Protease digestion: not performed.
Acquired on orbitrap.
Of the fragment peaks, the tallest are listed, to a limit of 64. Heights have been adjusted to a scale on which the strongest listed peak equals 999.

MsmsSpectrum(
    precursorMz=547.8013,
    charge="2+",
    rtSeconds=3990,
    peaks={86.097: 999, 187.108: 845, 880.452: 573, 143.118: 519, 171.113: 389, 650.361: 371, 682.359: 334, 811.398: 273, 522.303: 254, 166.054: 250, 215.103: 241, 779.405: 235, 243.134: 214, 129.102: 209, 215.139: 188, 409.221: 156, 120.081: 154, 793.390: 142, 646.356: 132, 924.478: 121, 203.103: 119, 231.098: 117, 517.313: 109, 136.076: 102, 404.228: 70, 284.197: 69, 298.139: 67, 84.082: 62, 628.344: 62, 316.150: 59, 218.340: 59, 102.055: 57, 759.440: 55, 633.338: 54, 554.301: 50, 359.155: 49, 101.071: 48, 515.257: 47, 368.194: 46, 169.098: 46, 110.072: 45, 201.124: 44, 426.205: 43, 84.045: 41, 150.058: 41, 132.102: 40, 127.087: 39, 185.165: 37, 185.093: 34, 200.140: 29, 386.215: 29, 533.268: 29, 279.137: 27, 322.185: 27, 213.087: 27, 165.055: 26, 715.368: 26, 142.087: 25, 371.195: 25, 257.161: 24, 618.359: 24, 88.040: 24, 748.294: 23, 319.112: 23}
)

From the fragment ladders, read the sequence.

The precursor at m/z 547.8013 with charge 2+ has a neutral mass of 1093.588 Da.

y ladder, read from the C-terminal end, beginning with water plus a proton (19.018):
y1 166.054: +147.036 = M(+15.99)
y2 279.137: +113.083 = L/I
y3 426.205: +147.068 = F
y4 554.301: +128.096 = K
y ion 682.359: +128.058 = a mass that would fit Q, or A + G
y ion 811.398: +129.039 = E
y ion 924.478: +113.080 = L/I
From the last y ion to the whole peptide (MH+): 170.12 = a mass that would fit A + V, or G + L/I

Stepping through the b ions from the N-terminus, beginning from a proton (1.007):
b2 171.113: +170.106 = a mass that would fit A + V, or G + L/I
b3 284.197: +113.084 = L/I

Partial sequence: <gap 170.106>LE<gap 128.058>KFLM[Oxidation]. L = Leu or Ile.

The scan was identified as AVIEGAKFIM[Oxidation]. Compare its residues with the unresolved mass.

170.106: AV, 170.106 by calculation
128.058: GA, 128.059 by calculation
Peptide mass: 1093.584 Da (calculated).

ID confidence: secure, 99%
Fragment ions: 84.045: imm(E-H2O); 84.082: imm(K-NH3); 86.097: imm(L/I); 102.055: imm(E); 120.081: imm(F); 143.118: a(2); 166.054: y(1); 171.113: b(2); 215.139: y(2)-CH4SO; 257.161: GAK internal; 279.137: y(2); 284.197: b(3); 371.195: IEGA internal; 404.228: GAKF internal; 426.205: y(3); 554.301: y(4); 618.359: y(6)-CH4SO; 682.359: y(6); 793.390: y(7)-H2O; 811.398: y(7); 924.478: y(8)
Likely interfering peptide: DVTEQISRF [z=2] - 215.103: b(2); 316.150: b(3); 322.185: y(2); 409.221: y(3); 522.303: y(4); 650.361: y(5); 779.405: y(6); 880.452: y(7)